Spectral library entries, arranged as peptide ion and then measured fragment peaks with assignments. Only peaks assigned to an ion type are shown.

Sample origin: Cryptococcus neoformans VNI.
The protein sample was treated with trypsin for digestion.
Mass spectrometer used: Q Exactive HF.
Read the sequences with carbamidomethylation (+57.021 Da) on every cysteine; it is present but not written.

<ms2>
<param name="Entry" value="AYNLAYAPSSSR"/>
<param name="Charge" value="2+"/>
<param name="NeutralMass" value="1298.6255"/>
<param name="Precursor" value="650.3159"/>
<mz>70.066 86.097 87.056 136.076 157.134 175.119 185.128 200.139 207.113 228.134 235.108 278.113 299.171 321.156 349.150 391.197 434.239 445.207 462.234 505.277 516.245 533.268 587.283 604.305 679.309 696.333 750.346 767.367 838.404</mz>
<abundance>544 4944 3738 1902 482 626 610 1965 3486 2214 2681 1058 1874 644 9072 668 1865 554 2849 1270 1921 10000 497 6318 539 584 528 6230 3198</abundance>
<ann>"P immonium" "L/I immonium" "N immonium" "Y immonium" "internal-LA-CO" "y(1)+" "internal-LA" "internal-NL-CO" "a(2)+" "internal-NL" "b(2)+" "internal-YN" "internal-NLA" "a(3)+" "b(3)+" "internal-YNL" "a(4)+" "b(4)-NH3+" "b(4)+" "a(5)+" "b(5)-NH3+" "b(5)+" "y(6)-NH3+" "y(6)+" "b(6)-NH3+" "b(6)+" "b(7)-NH3+" "b(7)+" "y(8)+"</ann>
</ms2>
Estimated probability: 0.90

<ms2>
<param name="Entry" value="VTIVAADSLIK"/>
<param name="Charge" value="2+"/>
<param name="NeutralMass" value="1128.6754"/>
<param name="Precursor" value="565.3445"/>
<mz>72.081 74.061 84.081 86.097 129.102 130.086 147.113 159.076 171.112 173.128 183.113 185.165 187.071 187.144 201.123 213.159 215.139 260.196 296.196 314.207 385.244 385.279 413.275 460.311 556.341 575.339 646.376 717.413 816.480 929.566</mz>
<abundance>4185 398 419 10000 744 307 1125 534 333 2637 1125 2174 695 878 4395 1514 728 317 4326 1420 358 515 587 357 214 295 1261 3291 1516 364</abundance>
<ann>"V immonium" "T immonium" "K-NH3 immonium" "L/I immonium" "y(1)-H2O+" "y(1)-NH3+" "y(1)+" "internal-AD-CO" "internal-VA" "a(2)+" "b(2)-H2O+" "internal-IV-CO" "internal-AD" "internal-TI-CO" "b(2)+" "internal-IV" "internal-TI" "y(2)+" "b(3)-H2O+" "b(3)+" "internal-TIVA" "a(4)+" "b(4)+" "y(4)+" "parent-H2O++" "y(5)+" "y(6)+" "y(7)+" "y(8)+" "y(9)+"</ann>
</ms2>
Estimated probability: 0.99

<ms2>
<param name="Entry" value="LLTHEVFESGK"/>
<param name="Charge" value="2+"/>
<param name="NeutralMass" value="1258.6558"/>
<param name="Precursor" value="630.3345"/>
<mz>72.081 74.061 84.045 84.081 86.097 101.108 102.055 110.072 120.081 129.102 130.086 147.113 186.124 199.181 204.134 211.119 215.139 227.175 239.114 267.109 277.117 291.166 328.223 352.196 368.156 402.198 420.208 437.287 447.271 465.281 466.727 508.246 517.251 566.327 567.277 573.792 594.325 621.330 666.347 693.395 795.389 840.463 932.442</mz>
<abundance>1430 373 509 1660 8433 554 618 2410 397 3406 932 2617 1040 10000 2836 416 544 7108 1858 530 302 6801 2055 348 798 790 998 982 451 1185 4124 806 7750 363 2114 1769 1388 3702 1562 998 1523 354 297</abundance>
<ann>"V immonium" "T immonium" "E-H2O immonium" "K-NH3 immonium" "L/I immonium" "K immonium" "E immonium" "H immonium" "F immonium" "y(1)-H2O+" "y(1)-NH3+" "y(1)+" "y(2)-H2O+" "a(2)+" "y(2)+" "internal-TH-CO" "internal-LT" "b(2)+" "internal-TH" "internal-HE" "internal-FE" "y(3)+" "b(3)+" "internal-LTH" "internal-THE" "y(4)-H2O+" "y(4)+" "a(4)+" "b(4)-H2O+" "b(4)+" "y(8)++" "y(9)-H2O++" "y(9)++" "a(5)+" "y(5)+" "y(10)++" "b(5)+" "parent-H2O++" "y(6)+" "b(6)+" "y(7)+" "b(7)+" "y(8)+"</ann>
</ms2>
Estimated probability: 0.99

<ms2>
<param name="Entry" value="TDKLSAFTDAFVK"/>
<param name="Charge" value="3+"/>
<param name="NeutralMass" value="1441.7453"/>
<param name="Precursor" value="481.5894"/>
<mz>60.045 72.081 74.061 84.081 86.097 120.081 129.102 130.086 131.082 147.113 159.076 189.087 191.118 197.129 217.082 219.112 221.128 246.181 249.123 288.118 334.139 340.684 393.249 400.256 414.217 435.187 458.261 464.286 475.585 475.920 545.292 579.313 598.319 616.329 680.360 763.399</mz>
<abundance>215 1635 4292 1586 8315 10000 2590 1024 211 2141 494 602 323 356 1072 293 461 939 239 330 554 310 598 344 243 224 262 1274 271 319 278 2234 580 1687 2258 212</abundance>
<ann>"S immonium" "V immonium" "y(1)++" "K-NH3 immonium" "L/I immonium" "F immonium" "y(1)-H2O+" "y(1)-NH3+" "internal-SA-CO" "y(1)+" "internal-SA" "a(2)+" "internal-AF-CO" "y(3)++" "b(2)+" "internal-AF" "internal-FT-CO" "y(2)+" "internal-FT" "internal-TDA" "internal-DAF" "y(6)++" "y(3)+" "internal-KLSA" "y(7)++" "internal-AFTD" "b(4)+" "y(4)+" "parent-H2O+++" "parent-H2O+++ isotope" "b(5)+" "y(5)+" "b(6)-H2O+" "b(6)+" "y(6)+" "b(7)+"</ann>
</ms2>
Estimated probability: 0.99